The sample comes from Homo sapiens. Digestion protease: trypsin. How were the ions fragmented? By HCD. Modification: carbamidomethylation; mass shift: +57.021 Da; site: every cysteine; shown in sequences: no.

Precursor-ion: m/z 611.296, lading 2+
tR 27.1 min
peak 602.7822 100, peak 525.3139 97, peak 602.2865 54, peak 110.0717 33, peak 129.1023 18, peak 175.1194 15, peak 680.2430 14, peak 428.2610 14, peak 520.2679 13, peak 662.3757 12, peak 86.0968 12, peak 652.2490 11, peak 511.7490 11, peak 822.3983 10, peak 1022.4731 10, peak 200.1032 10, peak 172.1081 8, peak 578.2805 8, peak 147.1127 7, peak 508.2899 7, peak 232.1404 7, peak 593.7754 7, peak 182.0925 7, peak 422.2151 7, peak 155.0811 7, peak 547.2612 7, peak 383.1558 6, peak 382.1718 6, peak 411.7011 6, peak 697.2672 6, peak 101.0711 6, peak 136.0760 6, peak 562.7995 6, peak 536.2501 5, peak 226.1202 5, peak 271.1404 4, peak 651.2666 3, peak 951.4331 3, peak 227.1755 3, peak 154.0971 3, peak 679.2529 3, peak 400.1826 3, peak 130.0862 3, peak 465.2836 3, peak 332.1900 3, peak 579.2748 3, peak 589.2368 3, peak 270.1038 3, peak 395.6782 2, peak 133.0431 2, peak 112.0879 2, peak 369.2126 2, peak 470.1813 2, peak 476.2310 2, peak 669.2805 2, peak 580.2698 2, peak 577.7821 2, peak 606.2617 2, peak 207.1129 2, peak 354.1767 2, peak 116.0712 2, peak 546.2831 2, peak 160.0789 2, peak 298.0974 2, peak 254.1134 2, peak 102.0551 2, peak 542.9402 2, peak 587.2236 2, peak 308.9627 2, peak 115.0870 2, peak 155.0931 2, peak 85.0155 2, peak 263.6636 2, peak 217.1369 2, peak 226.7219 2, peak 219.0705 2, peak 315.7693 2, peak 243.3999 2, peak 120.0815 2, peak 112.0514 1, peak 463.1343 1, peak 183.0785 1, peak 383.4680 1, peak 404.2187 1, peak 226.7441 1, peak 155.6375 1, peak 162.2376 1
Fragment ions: 175.1194 is y1 | 232.1404 is y2 | 428.2610 is y4 | 525.3139 is y5 | 662.3757 is y6 | 822.3983 is y7 | 411.7011 is y7^2 | 951.4331 is y8 | 476.2310 is y8^2 | 1022.4731 is y9 | 511.7490 is y9^2 | 547.2612 is y10^2 | 200.1032 is b2 | 271.1404 is b3 | 400.1826 is b4 | 697.2672 is b6 | 508.2899 is y5-NH3 | 182.0925 is b2-H2O | 183.0785 is b2-NH3 | 254.1134 is b3-NH3 | 382.1718 is b4-H2O | 383.1558 is b4-NH3 | 679.2529 is b6-H2O | 680.2430 is b6-NH3 | 101.0711 is a1 | 172.1081 is a2 | 669.2805 is a6 | 602.2865 is p-H2O^2 | 602.7822 is p-NH3^2 | 270.1038 is internal CH-CO | 298.0974 is internal CH | 102.0551 is Imm-E | 110.0717 is Imm-H | 112.0879 is Imm-R-NH3 | 133.0431 is Imm-C(cam)
Proposed peptides:
1. QAAECHPPVGR (confidence 0.99)
Modified residues: only the fixed ones
Bond coverage: 9 of 10
Source protein: Cohesin subunit SA-2 (STAG2, Q8N3U4)
Position in protein: 531-541
Taxon: Homo sapiens
Measured neutral mass: 1220.577 Da
Order not shown by the fragments: P8-V9